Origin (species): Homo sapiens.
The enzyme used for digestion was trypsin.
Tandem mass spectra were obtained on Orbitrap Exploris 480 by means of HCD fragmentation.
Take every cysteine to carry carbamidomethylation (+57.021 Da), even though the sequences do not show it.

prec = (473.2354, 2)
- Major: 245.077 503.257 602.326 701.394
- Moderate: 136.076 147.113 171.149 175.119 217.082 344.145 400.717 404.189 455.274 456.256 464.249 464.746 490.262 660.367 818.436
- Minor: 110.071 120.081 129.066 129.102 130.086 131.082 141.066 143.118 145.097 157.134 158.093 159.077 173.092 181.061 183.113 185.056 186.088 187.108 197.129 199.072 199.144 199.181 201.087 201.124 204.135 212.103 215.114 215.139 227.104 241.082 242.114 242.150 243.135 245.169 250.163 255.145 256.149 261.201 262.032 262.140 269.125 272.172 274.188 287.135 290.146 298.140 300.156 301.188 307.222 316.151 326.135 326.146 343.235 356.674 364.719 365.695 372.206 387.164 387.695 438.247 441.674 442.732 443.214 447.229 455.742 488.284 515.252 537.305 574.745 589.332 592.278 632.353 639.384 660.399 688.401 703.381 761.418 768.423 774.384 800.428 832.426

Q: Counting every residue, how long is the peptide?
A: 8 amino acid residues.

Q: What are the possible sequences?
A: DEVVVNDR, probability 99%

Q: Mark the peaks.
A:
602.326 → y5
245.077 → b2
503.257 → y4
701.394 → y6
217.082 → a2
175.119 → y1
344.145 → b3
404.189 → y3
171.149 → int. VV-CO
199.144 → int. VV
158.093 → y1-NH3
443.214 → b4
326.135 → b3-H2O
290.146 → y2
387.164 → y3-NH3
316.151 → a3
Probably co-isolated: GAGTGLSEVR, charge 2, m/z 473.75; its peaks: b2 129.066, b3 186.088, y2 274.188, b4 287.135, y4 490.262, y6 660.367, y7 761.418, y8 818.436